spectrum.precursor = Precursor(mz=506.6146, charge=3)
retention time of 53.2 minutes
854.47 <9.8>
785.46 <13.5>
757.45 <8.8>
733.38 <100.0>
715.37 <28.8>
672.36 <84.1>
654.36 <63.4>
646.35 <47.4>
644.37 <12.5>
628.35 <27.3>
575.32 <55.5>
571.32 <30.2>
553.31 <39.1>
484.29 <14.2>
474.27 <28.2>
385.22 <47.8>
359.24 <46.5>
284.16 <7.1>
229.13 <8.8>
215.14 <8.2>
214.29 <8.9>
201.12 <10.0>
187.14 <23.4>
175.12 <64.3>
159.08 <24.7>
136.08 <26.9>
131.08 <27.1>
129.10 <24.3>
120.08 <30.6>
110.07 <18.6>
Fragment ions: [(175.12, "y1 +R"), (359.24, "y3 +LA"), (474.27, "y4 +D"), (575.32, "y5 +T"), (646.35, "y6 +A"), (733.38, "y7 +S"), (385.22, "b3 +RID"), (484.29, "b4 +V"), (571.32, "b5 +S"), (672.36, "b6 +T"), (785.46, "b7 +L"), (229.13, "y2-NH3"), (628.35, "y6-H2O"), (715.37, "y7-H2O"), (553.31, "b5-H2O"), (654.36, "b6-H2O"), (854.47, "b8-H2O"), (644.37, "a6"), (757.45, "a7"), (131.08, "internal SA-CO"), (159.08, "internal SA"), (187.14, "internal TL-CO"), (201.12, "internal LS"), (215.14, "internal TL")]
First choice: RIDVSTLSATDLAR
ID confidence: high
Modifications: none
Monoisotopic mass: 1516.8209 Da
Matched intensity: 88%
Bond coverage: 10 of 13

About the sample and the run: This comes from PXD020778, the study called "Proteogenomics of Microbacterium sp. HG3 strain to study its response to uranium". In terms of species, the sample is from Microbacterium sp. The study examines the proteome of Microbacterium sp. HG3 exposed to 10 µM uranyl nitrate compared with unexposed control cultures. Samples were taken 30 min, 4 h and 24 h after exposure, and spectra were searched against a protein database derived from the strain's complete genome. Conditions of this sample: strain: HG3. Proteins were digested with trypsin. Instrument: Q Exactive HF.